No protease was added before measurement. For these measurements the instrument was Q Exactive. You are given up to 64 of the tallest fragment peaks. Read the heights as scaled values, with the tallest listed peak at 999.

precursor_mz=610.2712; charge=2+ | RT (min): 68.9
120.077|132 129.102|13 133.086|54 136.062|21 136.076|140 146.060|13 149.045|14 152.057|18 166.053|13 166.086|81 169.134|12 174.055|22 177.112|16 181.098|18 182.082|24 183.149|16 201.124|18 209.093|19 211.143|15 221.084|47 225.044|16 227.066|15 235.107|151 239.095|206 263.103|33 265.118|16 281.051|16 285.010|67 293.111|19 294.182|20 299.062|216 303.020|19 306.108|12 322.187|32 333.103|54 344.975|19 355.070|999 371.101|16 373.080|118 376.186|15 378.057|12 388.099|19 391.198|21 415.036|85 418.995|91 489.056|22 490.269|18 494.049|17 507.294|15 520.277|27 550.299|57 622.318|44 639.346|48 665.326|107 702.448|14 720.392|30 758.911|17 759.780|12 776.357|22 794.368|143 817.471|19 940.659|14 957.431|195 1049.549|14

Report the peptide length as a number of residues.
9 residues long.

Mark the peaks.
{"166.086": "y1", "322.187": "y2", "550.299": "y4", "665.326": "y5", "794.368": "y6", "957.431": "y7", "263.103": "b2", "776.357": "y6-H2O", "235.107": "a2", "136.076": "imm. Y"}

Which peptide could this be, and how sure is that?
{"DFYEDLDRF": "99%"}

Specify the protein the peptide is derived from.
Guanylate cyclase soluble subunit beta-1 (GUCY1B1, Q02153), residues 190 to 198.

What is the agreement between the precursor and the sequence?
m/z (calc) = 610.2669; error = +7.0 ppm.